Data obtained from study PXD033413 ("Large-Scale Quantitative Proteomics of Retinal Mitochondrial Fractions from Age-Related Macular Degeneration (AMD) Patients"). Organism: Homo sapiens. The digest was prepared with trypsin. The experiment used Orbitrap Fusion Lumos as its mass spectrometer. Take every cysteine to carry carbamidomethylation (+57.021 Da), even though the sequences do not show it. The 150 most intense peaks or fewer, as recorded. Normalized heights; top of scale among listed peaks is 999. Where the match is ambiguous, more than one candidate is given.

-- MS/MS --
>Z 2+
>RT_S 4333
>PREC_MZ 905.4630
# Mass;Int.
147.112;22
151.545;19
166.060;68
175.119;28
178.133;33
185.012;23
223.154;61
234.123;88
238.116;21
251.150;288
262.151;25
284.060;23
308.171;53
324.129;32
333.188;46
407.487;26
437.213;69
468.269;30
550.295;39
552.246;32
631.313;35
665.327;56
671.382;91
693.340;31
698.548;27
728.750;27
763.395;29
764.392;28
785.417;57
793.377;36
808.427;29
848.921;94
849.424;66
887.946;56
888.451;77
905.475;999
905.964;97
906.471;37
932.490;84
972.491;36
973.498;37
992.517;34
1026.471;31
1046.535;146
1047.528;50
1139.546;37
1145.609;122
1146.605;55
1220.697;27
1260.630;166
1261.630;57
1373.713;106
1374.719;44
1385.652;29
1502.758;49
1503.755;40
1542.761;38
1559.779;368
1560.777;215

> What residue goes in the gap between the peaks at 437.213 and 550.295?
For a gap of 113.082, the match is leucine or isoleucine (L/I), with residue mass 113.084.

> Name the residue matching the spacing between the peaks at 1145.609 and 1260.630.
Here the gap is 115.021, a match for aspartate (D) with its residue mass of 115.027.

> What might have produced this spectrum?
LHGELDVNFNPQLASR (prob. 99%)

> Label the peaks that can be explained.
- y14, 1559.779
- b2, 251.150
- y14 M+1, 1560.777
- y11, 1260.630
- y9, 1046.535
- y10, 1145.609
- y12, 1373.713
- y15++, 848.921
- y6, 671.382
- y8, 932.490
- b4, 437.213
- y15++ M+1, 849.424
- a2, 223.154
- y11 M+1, 1261.630
- b6, 665.327
- y10 M+1, 1146.605
- b3, 308.171
- y13, 1502.758
- y3, 333.188
- y12 M+1, 1374.719
- y13 M+1, 1503.755
- b5, 550.295
- y14-NH3, 1542.761
- b10, 1139.546
- int. HGE, 324.129
- y1, 175.119
- y2, 262.151